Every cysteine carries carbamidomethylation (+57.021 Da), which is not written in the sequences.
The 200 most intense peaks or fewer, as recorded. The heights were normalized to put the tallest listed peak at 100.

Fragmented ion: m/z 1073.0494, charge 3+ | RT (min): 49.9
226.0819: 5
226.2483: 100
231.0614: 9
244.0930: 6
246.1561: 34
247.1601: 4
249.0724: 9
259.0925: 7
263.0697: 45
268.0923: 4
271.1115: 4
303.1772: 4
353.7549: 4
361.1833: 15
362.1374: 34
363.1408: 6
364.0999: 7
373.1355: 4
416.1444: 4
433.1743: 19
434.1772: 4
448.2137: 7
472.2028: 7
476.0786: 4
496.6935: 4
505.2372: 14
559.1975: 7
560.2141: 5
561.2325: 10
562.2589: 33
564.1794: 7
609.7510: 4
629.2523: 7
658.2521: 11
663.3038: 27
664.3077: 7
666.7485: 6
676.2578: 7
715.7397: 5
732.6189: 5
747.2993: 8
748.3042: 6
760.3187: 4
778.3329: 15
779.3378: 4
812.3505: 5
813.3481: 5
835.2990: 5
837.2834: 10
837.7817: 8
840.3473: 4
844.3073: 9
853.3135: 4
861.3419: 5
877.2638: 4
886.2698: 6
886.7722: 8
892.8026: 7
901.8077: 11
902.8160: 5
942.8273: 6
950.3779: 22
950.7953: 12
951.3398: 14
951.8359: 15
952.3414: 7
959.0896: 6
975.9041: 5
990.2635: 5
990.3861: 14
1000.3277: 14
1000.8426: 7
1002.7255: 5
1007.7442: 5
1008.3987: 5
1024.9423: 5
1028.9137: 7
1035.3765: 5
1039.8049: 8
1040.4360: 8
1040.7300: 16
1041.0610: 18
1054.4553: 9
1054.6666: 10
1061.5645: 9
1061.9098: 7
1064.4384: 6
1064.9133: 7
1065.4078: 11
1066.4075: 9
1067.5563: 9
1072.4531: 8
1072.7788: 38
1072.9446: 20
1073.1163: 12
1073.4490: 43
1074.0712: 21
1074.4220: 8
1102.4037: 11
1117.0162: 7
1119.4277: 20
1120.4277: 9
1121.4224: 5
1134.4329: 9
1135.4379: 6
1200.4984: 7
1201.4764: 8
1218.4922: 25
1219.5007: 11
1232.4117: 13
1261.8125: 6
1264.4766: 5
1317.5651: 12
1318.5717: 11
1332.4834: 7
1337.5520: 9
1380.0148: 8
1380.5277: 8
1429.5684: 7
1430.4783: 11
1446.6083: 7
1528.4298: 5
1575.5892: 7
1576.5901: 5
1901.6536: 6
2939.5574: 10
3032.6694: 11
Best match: DM[Oxidation]VAQDANEEVVENES[Phospho]ES[Phospho]DGDDTGGSDAR
Probability correct: 99%
Modifications: oxidation on M2, phosphorylation on S16 and phosphorylation on S18
Molecular formula: C116H183N35O66P2S
Calculated monoisotopic mass: 3216.1235 Da
Error: +0.9 ppm
Backbone bonds with an ion: 22 of 28
Precursor neutral mass: 3216.126 Da
Peaks accounted for:
- 246.1561: y2+
- 361.1833: y3+
- 448.2137: y4+
- 505.2372: y5+
- 562.2589: y6+
- 663.3038: y7+
- 778.3329: y8+
- 950.3779: y10+
- 1065.4078: y11+
- 1232.4117: y12+
- 886.2698: y16++
- 950.7953: y17++
- 1000.3277: y18++
- 263.0697: b2+
- 362.1374: b3+
- 433.1743: b4+
- 561.2325: b5+
- 676.2578: b6+
- 747.2993: b7+
- 861.3419: b8+
- 990.3861: b9+
- 1119.4277: b10+
- 1218.4922: b11+
- 1317.5651: b12+
- 1446.6083: b13+
- 760.3187: y8-H2O+
- 1134.4329: y12-H3PO4+
- 1430.4783: y14-H3PO4+
- 715.7397: y14-H3PO4++
- 837.2834: y16-H3PO4++
- 877.2638: y16-H2O++
- 901.8077: y17-H3PO4++
- 1901.6536: y18-H3PO4+
- 951.3398: y18-H3PO4++
- 658.2521: b6-H2O+
- 844.3073: b8-NH3+
- 1102.4037: b10-NH3+
- 1201.4764: b11-NH3+
- 1429.5684: b13-NH3+
- 231.0614: internal DD
- 244.0930: internal QD
- 259.0925: internal EE
- 373.1355: internal NEE
- 472.2028: internal NEEV
- 247.1601: y2+ isotope
- 363.1408: b3+ isotope
- 434.1772: b4+ isotope
- 664.3077: y7+ isotope
- 748.3042: b7+ isotope
- 779.3378: y8+ isotope
- 837.7817: y16-H3PO4++ isotope
- 886.7722: y16++ isotope
- 951.8359: y18-H3PO4++ isotope
- 952.3414: y18-H3PO4++ 2nd isotope
- 1066.4075: y11+ isotope
- 1120.4277: b10+ isotope
- 1121.4224: b10+ 2nd isotope
- 1135.4379: y12-H3PO4+ isotope
- 1219.5007: b11+ isotope
- 1318.5717: b12+ isotope

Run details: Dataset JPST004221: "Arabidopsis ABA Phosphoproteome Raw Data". Source species: Arabidopsis thaliana. Enzyme: trypsin. Data were collected with HCD fragmentation on Q Exactive.